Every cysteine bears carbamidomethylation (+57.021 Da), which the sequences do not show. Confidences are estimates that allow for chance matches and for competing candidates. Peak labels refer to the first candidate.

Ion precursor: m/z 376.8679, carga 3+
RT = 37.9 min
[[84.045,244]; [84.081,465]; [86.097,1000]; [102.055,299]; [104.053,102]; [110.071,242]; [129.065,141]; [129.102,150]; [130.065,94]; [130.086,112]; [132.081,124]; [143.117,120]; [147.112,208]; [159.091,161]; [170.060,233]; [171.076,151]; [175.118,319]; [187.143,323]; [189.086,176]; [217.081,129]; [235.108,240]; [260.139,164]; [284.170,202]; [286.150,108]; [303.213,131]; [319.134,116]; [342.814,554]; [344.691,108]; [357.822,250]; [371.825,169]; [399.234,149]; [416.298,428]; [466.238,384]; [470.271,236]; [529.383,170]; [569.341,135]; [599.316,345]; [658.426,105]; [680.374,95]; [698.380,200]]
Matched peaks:
84.045,immonium E-H2O
84.081,immonium K-NH3
86.097,immonium L/I
102.055,immonium E
110.071,immonium H
129.102,y1-H2O
130.086,y1-NH3
147.112,y1
189.086,a2
217.081,b2
284.170,y2
569.341,y5
680.374,y6-H2O
698.380,y6
Likeliest peptide: TDTIETAIHK
Probability: 0.99
Modified residues: none
Chemical formula: C48H81N13O18
Intensity explained: 40%
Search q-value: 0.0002

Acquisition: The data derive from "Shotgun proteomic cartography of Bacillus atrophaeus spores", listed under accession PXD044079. Species: Bacillus atrophaeus ATCC 9372. Sample details: strain: ATCC 9372; material: spores; extract: SDS-PAGE single band, trypsin digest. enzyme=trypsin. Measured on Q Exactive HF.